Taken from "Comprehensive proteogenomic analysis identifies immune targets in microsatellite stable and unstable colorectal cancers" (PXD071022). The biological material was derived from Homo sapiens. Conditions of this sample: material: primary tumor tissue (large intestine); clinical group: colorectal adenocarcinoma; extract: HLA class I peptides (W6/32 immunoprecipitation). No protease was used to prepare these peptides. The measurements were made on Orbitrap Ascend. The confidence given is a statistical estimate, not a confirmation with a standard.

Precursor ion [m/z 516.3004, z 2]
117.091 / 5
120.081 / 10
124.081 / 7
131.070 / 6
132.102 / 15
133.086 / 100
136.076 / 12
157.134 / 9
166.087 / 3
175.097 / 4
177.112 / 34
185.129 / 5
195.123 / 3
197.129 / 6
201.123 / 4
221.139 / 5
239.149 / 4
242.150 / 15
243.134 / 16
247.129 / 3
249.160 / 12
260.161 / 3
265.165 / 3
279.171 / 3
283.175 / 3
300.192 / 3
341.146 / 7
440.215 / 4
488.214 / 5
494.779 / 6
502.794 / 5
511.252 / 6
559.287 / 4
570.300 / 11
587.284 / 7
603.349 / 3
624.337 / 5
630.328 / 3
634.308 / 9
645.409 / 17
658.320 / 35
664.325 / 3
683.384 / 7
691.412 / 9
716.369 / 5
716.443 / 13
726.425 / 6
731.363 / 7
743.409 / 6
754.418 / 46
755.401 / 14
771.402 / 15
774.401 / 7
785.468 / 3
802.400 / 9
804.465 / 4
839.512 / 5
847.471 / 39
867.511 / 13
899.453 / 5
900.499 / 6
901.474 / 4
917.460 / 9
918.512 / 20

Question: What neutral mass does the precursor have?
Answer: Result 1030.586 Da; calc: (m/z − 1.00728) × 2.

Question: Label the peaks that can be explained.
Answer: y1 at 132.102; a2 at 157.134; b2 at 185.129; y2 at 247.129; y5 at 603.349; b7 at 785.468; y7 at 847.471; b8 at 900.499; y8-NH3 at 901.474; y8 at 918.512

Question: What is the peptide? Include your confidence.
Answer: LAMLRSLDL
Confidence in the match: secure

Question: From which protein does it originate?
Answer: Integrator complex assembly factor BRAT1 (BRAT1, Q6PJG6), residues 773 to 781.

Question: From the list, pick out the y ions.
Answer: y1, y2, y5, y7 and y8.